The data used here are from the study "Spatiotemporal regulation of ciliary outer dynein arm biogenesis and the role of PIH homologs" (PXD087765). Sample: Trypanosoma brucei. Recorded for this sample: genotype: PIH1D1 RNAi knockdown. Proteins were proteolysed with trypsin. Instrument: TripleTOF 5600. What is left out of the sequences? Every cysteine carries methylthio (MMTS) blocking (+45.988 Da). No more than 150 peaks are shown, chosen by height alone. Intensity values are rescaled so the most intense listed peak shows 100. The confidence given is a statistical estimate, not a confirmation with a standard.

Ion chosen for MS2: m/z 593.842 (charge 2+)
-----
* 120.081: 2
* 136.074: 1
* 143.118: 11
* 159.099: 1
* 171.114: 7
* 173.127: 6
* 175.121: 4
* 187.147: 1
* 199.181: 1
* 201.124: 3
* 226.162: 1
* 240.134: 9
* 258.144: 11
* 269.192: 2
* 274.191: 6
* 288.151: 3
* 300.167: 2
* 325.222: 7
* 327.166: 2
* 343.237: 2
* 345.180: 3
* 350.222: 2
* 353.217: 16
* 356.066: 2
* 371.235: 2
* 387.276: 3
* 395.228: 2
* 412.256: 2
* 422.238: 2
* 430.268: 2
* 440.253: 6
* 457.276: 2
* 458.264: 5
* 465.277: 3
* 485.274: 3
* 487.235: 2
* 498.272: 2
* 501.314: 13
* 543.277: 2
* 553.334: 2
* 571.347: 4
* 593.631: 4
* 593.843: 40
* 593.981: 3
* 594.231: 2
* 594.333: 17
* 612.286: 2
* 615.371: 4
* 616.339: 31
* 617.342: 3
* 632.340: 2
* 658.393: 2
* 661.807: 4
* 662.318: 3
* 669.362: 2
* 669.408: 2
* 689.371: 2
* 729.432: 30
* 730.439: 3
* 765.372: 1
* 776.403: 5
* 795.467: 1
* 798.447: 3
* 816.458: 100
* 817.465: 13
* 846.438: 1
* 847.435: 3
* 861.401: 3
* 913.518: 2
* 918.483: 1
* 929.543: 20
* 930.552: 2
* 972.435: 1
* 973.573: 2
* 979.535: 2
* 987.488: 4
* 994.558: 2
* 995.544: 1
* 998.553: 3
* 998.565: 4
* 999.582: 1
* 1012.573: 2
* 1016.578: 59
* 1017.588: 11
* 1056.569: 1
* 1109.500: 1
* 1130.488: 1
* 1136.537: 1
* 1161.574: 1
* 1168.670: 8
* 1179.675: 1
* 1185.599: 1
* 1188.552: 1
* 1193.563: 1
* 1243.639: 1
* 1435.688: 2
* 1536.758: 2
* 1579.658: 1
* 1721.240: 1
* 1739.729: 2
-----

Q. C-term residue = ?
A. Arginine, symbol R.

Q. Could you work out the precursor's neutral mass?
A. The neutral mass is 1185.669 Da, from (m/z − 1.00728) × 2.

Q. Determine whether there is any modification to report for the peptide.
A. The answer is no.

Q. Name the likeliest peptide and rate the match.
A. GISLSLDNLVR (99%)

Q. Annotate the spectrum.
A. y(1) = 175.121, y(2) = 274.191, y(3) = 387.276, y(4) = 501.314, y(5) = 616.339, y(6) = 729.432, y(7) = 816.458, y(8) = 929.543, y(8)++ = 465.277, y(9) = 1016.578, b(2) = 171.114, b(3) = 258.144, b(4) = 371.235, b(5) = 458.264, b(6) = 571.347, b(9) = 913.518, b(10) = 1012.573, y(5)-NH3++ = 300.167, y(7)-H2O = 798.447, y(9)-H2O = 998.565, b(3)-H2O = 240.134, b(4)-H2O = 353.217, b(5)-H2O = 440.253, b(6)-H2O = 553.334, b(10)-H2O = 994.558, b(10)-NH3 = 995.544, a(2) = 143.118, a(4) = 343.237, a(5) = 430.268, precursor++ = 593.843, internal IS-CO = 173.127, internal IS = 201.124, y(5) isotope = 617.342, y(6) isotope = 730.439, y(7) isotope = 817.465, y(8) isotope = 930.552, y(9)-H2O isotope = 999.582, y(9) isotope = 1017.588

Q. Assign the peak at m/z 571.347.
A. m/z 571.347 is due to b(6), that is, the first 6 residues (GISLSL), charge 1+.

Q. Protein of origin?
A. B30.2/SPRY domain-containing protein (Tb04.5D20.370, Q57UU4), residues 140 to 150.